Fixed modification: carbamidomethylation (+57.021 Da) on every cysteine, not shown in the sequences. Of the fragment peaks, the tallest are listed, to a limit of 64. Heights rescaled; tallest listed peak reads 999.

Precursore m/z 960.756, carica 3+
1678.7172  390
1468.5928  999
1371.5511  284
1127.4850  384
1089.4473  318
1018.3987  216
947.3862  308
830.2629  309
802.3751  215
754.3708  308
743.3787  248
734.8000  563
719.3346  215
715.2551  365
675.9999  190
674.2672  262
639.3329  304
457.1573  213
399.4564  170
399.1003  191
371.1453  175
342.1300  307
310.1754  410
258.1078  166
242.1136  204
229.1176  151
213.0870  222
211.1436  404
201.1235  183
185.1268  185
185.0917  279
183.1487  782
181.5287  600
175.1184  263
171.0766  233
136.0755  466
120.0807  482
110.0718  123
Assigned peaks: 310.18: y(2)+ +YK, 639.33: y(5)+ +LSE, 754.37: y(6)+ +D, 1127.49: y(9)+ +DEE, 1371.55: y(11)+ +DE, 1468.59: y(12)+ +P, 734.80: y(12)++, 1678.72: y(14)+ +PL, 1018.40: b(9)+, 1089.45: b(10)+ +A, 715.26: b(6)-H2O+, 183.15: internal LP-CO, 185.09: internal PD-CO, 185.13: internal AL, 201.12: internal LS, 211.14: internal LP, 213.09: internal PD, 229.12: internal VE, 258.11: internal DAA, 342.13: internal PDE, 457.16: internal PDED, 136.08: immonium Y
Proposed sequence: EMVEEDVDAALPLPDEDEEDLSEYK - 0.90
Molecular formula: C122H186N26O52S | Bonds covered: 9 of 24 | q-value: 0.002 | Taxon: Mus musculus | Neutral mass: 2879.246 Da

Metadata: The sample derives from Mus musculus. Liver decellularized with NaCl then SDS and acetone wash; reduced, alkylated, PNGase F deglycosylated, digested with Lys-C and trypsin, C18 desalted; nanoLC on C18 column, Orbitrap Eclipse with FAIMS, label-free DDA with HCD. Sample details: material: liver extracellular matrix scaffold; genotype: wild type (Mfap2+/+ littermate); treatment: carbon tetrachloride (CCl4) injection; time: 8 weeks of CCl4; extract: decellularized insoluble matrix, in-solution digest. Protease for the digest: trypsin. Tandem mass spectra were obtained by HCD.